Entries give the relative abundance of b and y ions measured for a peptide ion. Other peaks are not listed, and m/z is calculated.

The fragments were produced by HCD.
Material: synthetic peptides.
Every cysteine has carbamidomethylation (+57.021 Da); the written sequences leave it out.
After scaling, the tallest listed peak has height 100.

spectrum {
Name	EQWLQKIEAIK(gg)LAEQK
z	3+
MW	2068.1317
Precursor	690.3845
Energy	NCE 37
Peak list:
mass=147.113, height=29 y1+
mass=258.108, height=90 b2+
mass=275.171, height=36 y2+
mass=404.214, height=25 y3+
mass=415.740, height=6 y6++
mass=444.188, height=22 b3+
mass=472.282, height=8 y7++
mass=475.251, height=83 y4+
mass=557.272, height=8 b4+
mass=588.335, height=100 y5+
mass=692.912, height=14 y11++
mass=756.941, height=5 y12++
mass=830.473, height=71 y6+
mass=906.523, height=8 y14++
mass=926.509, height=11 b7+
mass=943.557, height=23 y7+
mass=1014.594, height=34 y8+
mass=1055.552, height=6 b8+
mass=1126.589, height=13 b9+
mass=1143.637, height=43 y9+
mass=1239.673, height=6 b10+
mass=1256.721, height=25 y10+
mass=1384.816, height=11 y11+
}

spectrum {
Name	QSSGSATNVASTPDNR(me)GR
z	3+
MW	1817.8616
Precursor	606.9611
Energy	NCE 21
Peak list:
mass=216.098, height=22 b2+
mass=258.654, height=3 y4++
mass=303.130, height=4 b3+
mass=364.694, height=8 y6++
mass=415.217, height=7 y7++
mass=447.183, height=1 b5+
mass=458.733, height=13 y8++
mass=494.252, height=44 y9++
mass=543.786, height=13 y10++
mass=600.808, height=31 y11++
mass=651.331, height=100 y12++
mass=686.850, height=91 y13++
mass=730.366, height=35 y14++
mass=758.877, height=34 y15++
mass=802.393, height=69 y16++
mass=845.909, height=19 y17++
}

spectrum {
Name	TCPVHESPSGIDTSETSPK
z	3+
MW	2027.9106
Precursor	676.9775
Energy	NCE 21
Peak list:
mass=244.166, height=4 y2+
mass=262.086, height=50 b2+
mass=331.198, height=3 y3+
mass=375.187, height=2 y7++
mass=406.174, height=5 b7++
mass=432.245, height=3 y4+
mass=432.701, height=3 y8++
mass=454.700, height=2 b8++
mass=489.243, height=3 y9++
mass=498.216, height=7 b9++
mass=526.727, height=14 b10++
mass=561.288, height=5 y5+
mass=583.269, height=18 b11++
mass=595.266, height=2 b5+
mass=609.796, height=22 y12++
mass=640.782, height=16 b12++
mass=648.320, height=13 y6+
mass=653.312, height=3 y13++
mass=691.306, height=7 b13++
mass=724.308, height=3 b6+
mass=734.822, height=2 b14++
mass=749.368, height=18 y7+
mass=786.363, height=4 y15++
mass=799.344, height=2 b15++
mass=811.340, height=11 b7+
mass=849.867, height=1 b16++
mass=864.395, height=48 y8+
mass=884.423, height=100 y17++
mass=893.383, height=1 b17++
mass=977.479, height=3 y9+
mass=995.425, height=4 b9+
mass=1034.500, height=6 y10+
mass=1052.447, height=12 b10+
mass=1121.532, height=3 y11+
mass=1165.531, height=3 b11+
mass=1218.585, height=3 y12+
mass=1305.617, height=1 y13+
}

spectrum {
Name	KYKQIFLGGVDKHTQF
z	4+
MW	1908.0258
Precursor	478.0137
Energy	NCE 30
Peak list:
mass=166.086, height=100 y1+
mass=274.663, height=3 b4++
mass=292.166, height=14 b2+
mass=294.145, height=6 y2+
mass=330.677, height=8 y5++
mass=331.205, height=19 b5++
mass=395.193, height=7 y3+
mass=404.739, height=17 b6++
mass=420.261, height=7 b3+
mass=437.725, height=4 y7++
mass=461.281, height=4 b7++
mass=466.235, height=13 y8++
mass=494.746, height=48 y9++
mass=505.621, height=4 b13+++
mass=518.303, height=29 b9++
mass=532.251, height=6 y4+
mass=539.303, height=12 b14+++
mass=539.963, height=7 y14+++
mass=548.319, height=9 b4+
mass=551.288, height=45 y10++
mass=581.990, height=4 b15+++
mass=594.318, height=10 y15+++
mass=624.822, height=27 y11++
mass=660.346, height=8 y5+
mass=661.403, height=14 b5+
mass=681.364, height=5 y12++
mass=775.373, height=11 y6+
mass=808.451, height=10 b14++
mass=988.485, height=13 y9+
}

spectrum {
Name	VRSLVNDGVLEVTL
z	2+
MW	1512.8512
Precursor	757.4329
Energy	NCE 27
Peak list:
mass=132.102, height=7 y1+
mass=233.150, height=95 y2+
mass=256.177, height=3 b2+
mass=332.218, height=14 y3+
mass=421.230, height=5 b8++
mass=456.293, height=5 b4+
mass=461.261, height=5 y4+
mass=470.764, height=18 b9++
mass=527.306, height=26 b10++
mass=555.361, height=14 b5+
mass=574.345, height=7 y5+
mass=591.828, height=81 b11++
mass=641.362, height=18 b12++
mass=669.404, height=7 b6+
mass=691.886, height=47 b13++
mass=784.431, height=14 b7+
mass=841.453, height=16 b8+
mass=940.521, height=84 b9+
mass=1053.605, height=49 b10+
mass=1182.648, height=100 b11+
mass=1281.716, height=68 b12+
}

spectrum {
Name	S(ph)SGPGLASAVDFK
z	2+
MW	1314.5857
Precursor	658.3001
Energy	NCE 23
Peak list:
mass=147.113, height=3 y1+
mass=255.038, height=5 b2+
mass=294.181, height=10 y2+
mass=312.059, height=3 b3+
mass=409.208, height=12 y3+
mass=502.774, height=100 y10++
mass=508.277, height=3 y4+
mass=531.285, height=17 y11++
mass=579.217, height=2 b6+
mass=579.314, height=4 y5+
mass=650.255, height=1 b7+
mass=666.346, height=16 y6+
mass=737.383, height=33 y7+
mass=850.467, height=10 y8+
mass=907.488, height=4 y9+
mass=1004.541, height=22 y10+
mass=1022.419, height=2 b11+
mass=1061.563, height=3 y11+
}

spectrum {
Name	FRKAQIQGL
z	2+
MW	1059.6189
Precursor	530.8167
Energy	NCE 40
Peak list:
mass=132.102, height=33 y1+
mass=189.123, height=23 y2+
mass=252.158, height=1 b4++
mass=304.177, height=21 b2+
mass=316.187, height=20 b5++
mass=317.182, height=4 y3+
mass=372.729, height=14 b6++
mass=379.232, height=1 y7++
mass=432.272, height=10 b3+
mass=436.759, height=4 b7++
mass=465.269, height=2 b8++
mass=503.309, height=14 b4+
mass=631.367, height=100 b5+
mass=744.452, height=26 b6+
mass=757.457, height=1 y7+
mass=872.510, height=11 b7+
mass=929.532, height=6 b8+
}

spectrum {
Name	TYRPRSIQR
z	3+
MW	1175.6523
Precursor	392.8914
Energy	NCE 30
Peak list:
mass=175.119, height=62 y1+
mass=211.113, height=4 b3++
mass=265.118, height=6 b2+
mass=303.178, height=21 y2+
mass=337.690, height=17 b5++
mass=378.727, height=100 y6++
mass=381.206, height=38 b6++
mass=416.262, height=19 y3+
mass=421.219, height=9 b3+
mass=437.748, height=11 b7++
mass=456.778, height=4 y7++
mass=501.778, height=23 b8++
mass=503.294, height=34 y4+
mass=538.310, height=4 y8++
}

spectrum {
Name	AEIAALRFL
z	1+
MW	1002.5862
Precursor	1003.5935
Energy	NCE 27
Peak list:
mass=279.170, height=2 y2+
mass=314.171, height=5 b3+
mass=385.208, height=12 b4+
mass=435.271, height=6 y3+
mass=456.245, height=29 b5+
mass=548.355, height=3 y4+
mass=569.329, height=18 b6+
mass=619.393, height=4 y5+
mass=690.430, height=6 y6+
mass=725.430, height=52 b7+
mass=803.514, height=100 y7+
mass=872.499, height=25 b8+
}

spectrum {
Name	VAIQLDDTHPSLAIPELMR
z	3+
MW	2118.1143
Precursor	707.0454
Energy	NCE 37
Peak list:
mass=171.113, height=18 b2+
mass=175.119, height=9 y1+
mass=284.197, height=4 b3+
mass=306.159, height=2 y2+
mass=323.173, height=4 y5++
mass=412.255, height=2 b4+
mass=419.243, height=7 y3+
mass=548.286, height=2 y4+
mass=563.818, height=2 y10++
mass=632.348, height=3 y11++
mass=645.339, height=33 y5+
mass=682.871, height=2 y12++
mass=740.385, height=3 y13++
mass=758.423, height=7 y6+
mass=797.898, height=2 y14++
mass=829.460, height=11 y7+
mass=854.440, height=6 y15++
mass=918.470, height=2 y16++
mass=942.544, height=6 y8+
mass=975.012, height=3 y17++
mass=1029.576, height=10 y9+
mass=1126.629, height=100 y10+
mass=1263.688, height=6 y11+
mass=1364.735, height=1 y12+
mass=1479.762, height=2 y13+
mass=1594.789, height=2 y14+
}

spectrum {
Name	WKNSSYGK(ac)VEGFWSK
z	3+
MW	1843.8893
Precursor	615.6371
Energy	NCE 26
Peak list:
mass=147.113, height=8 y1+
mass=234.145, height=16 y2+
mass=315.182, height=5 b2+
mass=420.224, height=13 y3+
mass=426.716, height=8 y7++
mass=497.243, height=15 b8++
mass=511.769, height=8 y8++
mass=516.257, height=1 b4+
mass=546.777, height=8 b9++
mass=567.293, height=8 y4+
mass=603.289, height=5 b5+
mass=611.299, height=4 b10++
mass=621.811, height=4 y10++
mass=624.314, height=52 y5+
mass=753.357, height=100 y6+
mass=766.352, height=8 b6+
mass=823.373, height=8 b7+
mass=829.912, height=7 y14++
mass=852.425, height=72 y7+
mass=993.479, height=22 b8+
mass=1022.531, height=6 y8+
mass=1079.552, height=11 y9+
mass=1092.547, height=6 b9+
mass=1242.615, height=1 y10+
}

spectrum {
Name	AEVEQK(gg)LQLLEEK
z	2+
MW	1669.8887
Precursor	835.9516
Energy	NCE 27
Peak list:
mass=147.113, height=18 y1+
mass=201.087, height=71 b2+
mass=276.155, height=44 y2+
mass=300.155, height=35 b3+
mass=405.198, height=61 y3+
mass=429.198, height=28 b4+
mass=518.282, height=59 y4+
mass=557.257, height=18 b5+
mass=557.827, height=4 y8++
mass=577.314, height=3 b9++
mass=621.856, height=24 y9++
mass=631.366, height=58 y5+
mass=686.378, height=38 y10++
mass=698.378, height=3 b11++
mass=735.912, height=94 y11++
mass=759.425, height=63 y6+
mass=762.899, height=3 b12++
mass=799.394, height=37 b6+
mass=872.509, height=100 y7+
mass=912.479, height=28 b7+
mass=1040.537, height=19 b8+
mass=1114.647, height=74 y8+
mass=1153.621, height=25 b9+
mass=1242.705, height=45 y9+
mass=1266.705, height=27 b10+
mass=1371.748, height=46 y10+
mass=1395.748, height=15 b11+
mass=1470.816, height=11 y11+
mass=1524.790, height=6 b12+
}

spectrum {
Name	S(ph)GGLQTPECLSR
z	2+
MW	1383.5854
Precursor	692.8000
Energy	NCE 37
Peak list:
mass=175.119, height=12 y1+
mass=225.027, height=17 b2+
mass=262.151, height=9 y2+
mass=282.049, height=26 b3+
mass=375.235, height=4 y3+
mass=381.184, height=8 y6++
mass=535.266, height=16 y4+
mass=664.308, height=7 y5+
mass=761.361, height=100 y6+
mass=862.409, height=51 y7+
mass=990.467, height=33 y8+
mass=1103.551, height=13 y9+
}

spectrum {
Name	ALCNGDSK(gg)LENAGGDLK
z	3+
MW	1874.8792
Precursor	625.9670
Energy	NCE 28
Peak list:
mass=147.113, height=15 y1+
mass=185.128, height=43 b2+
mass=260.197, height=42 y2+
mass=337.677, height=4 y7++
mass=345.159, height=18 b3+
mass=375.224, height=4 y3+
mass=432.245, height=9 y4+
mass=459.202, height=6 b4+
mass=489.267, height=53 y5+
mass=560.304, height=38 y6+
mass=579.809, height=5 y10++
mass=623.325, height=14 y11++
mass=631.250, height=7 b6+
mass=674.347, height=78 y7+
mass=680.839, height=5 y12++
mass=709.350, height=29 y13++
mass=766.371, height=47 y14++
mass=803.389, height=72 y8+
mass=846.386, height=100 y15++
mass=902.928, height=5 y16++
mass=916.473, height=45 y9+
mass=960.420, height=6 b8+
mass=1158.611, height=3 y10+
mass=1245.643, height=10 y11+
mass=1417.692, height=4 y13+
}